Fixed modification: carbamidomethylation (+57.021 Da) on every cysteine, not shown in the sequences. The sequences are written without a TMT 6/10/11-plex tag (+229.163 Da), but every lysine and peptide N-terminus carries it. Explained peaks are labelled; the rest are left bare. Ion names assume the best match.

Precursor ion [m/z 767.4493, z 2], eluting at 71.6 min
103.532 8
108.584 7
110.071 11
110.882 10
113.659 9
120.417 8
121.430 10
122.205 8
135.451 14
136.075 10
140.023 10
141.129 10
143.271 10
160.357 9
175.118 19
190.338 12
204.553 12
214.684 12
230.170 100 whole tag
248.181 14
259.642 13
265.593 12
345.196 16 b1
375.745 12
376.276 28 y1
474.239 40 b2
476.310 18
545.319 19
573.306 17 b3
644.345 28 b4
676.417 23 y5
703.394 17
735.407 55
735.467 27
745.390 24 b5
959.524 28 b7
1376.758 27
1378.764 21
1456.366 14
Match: N[+0.9840]EVATLTAAGK
Certainty: confident, 99%
Mods: deamidation on N1
Elemental formula: C61[13C]8H118N14[15N]2O22
Calculated mass: 1532.8816 Da
Mass error: +1.6 ppm
Share of listed intensity explained: 41%
Cleavages seen: 8 of 10
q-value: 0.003
From protein: ATP synthase subunit gamma (ATP5F1C, A0ABI7YGW2)
Residues: 116-126
Species: Felis catus
Observed mass: 1532.884 Da
Stretches of unproven order: A8-G10

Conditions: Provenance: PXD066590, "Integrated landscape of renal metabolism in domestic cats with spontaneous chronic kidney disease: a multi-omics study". The origin of the sample is Felis catus. Protein cleavage by trypsin. Run on Orbitrap Fusion Lumos.